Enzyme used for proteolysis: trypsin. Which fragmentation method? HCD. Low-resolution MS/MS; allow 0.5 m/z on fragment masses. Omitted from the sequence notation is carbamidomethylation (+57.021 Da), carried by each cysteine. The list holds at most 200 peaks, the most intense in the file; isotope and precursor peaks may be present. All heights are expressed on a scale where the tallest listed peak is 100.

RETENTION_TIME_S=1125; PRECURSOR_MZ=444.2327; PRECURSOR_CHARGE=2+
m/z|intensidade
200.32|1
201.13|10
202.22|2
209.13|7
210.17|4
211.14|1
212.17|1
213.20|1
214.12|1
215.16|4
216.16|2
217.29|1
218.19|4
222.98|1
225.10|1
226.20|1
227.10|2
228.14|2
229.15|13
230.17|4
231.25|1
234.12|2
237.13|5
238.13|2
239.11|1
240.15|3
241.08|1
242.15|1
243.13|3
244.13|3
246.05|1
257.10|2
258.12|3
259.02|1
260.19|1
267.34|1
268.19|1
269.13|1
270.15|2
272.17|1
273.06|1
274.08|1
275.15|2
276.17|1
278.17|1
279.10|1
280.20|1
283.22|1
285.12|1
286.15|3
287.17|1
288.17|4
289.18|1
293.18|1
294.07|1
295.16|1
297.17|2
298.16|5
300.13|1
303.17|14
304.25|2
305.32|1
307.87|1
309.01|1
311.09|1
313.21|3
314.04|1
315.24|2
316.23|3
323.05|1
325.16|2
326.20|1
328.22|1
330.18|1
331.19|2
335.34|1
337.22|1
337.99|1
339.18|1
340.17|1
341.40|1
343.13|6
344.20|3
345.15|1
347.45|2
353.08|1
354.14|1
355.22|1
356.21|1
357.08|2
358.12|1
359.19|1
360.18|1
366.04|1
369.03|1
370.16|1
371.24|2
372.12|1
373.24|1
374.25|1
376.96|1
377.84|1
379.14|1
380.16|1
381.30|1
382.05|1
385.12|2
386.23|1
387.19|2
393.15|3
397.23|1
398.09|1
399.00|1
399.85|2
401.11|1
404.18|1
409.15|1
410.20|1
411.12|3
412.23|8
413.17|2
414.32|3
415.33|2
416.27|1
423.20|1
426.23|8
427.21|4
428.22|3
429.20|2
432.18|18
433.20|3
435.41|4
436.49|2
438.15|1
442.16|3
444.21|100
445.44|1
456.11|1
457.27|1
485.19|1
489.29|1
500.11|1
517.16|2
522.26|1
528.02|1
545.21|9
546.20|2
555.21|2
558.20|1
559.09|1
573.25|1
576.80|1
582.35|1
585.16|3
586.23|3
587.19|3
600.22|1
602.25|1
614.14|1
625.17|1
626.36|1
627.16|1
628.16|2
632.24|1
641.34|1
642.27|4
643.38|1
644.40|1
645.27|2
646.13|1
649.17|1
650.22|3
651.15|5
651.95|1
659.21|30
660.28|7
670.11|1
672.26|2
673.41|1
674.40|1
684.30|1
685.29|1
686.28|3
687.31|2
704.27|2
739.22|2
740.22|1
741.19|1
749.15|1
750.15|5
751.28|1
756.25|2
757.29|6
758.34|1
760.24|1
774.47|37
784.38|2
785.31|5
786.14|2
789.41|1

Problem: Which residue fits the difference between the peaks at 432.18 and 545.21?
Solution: Taking the difference yields 113.03, in agreement with leucine or isoleucine (L/I), residue mass 113.08.

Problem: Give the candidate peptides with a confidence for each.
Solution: LDNIEQR (firm)

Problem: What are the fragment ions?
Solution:
a_2 201.13
b_2 229.15
y_2-NH3 286.15
y_2 303.17
b_3 343.13
y_3 432.18
y_3 M+1 433.20
prec-H2O^2 435.41
y_4 545.21
y_4 M+1 546.20
b_5 585.16
y_5-NH3 642.27
y_5-NH3 M+1 643.38
y_5 659.21
y_5 M+1 660.28
y_6-NH3 757.29
y_6-NH3 M+1 758.34
y_6 774.47

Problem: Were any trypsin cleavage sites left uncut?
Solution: None were missed.

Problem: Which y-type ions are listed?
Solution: y2, y3, y4, y5 and y6.

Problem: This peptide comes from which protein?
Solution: Uncharacterized protein (zpaI, S5DTL1), residues 34 to 40.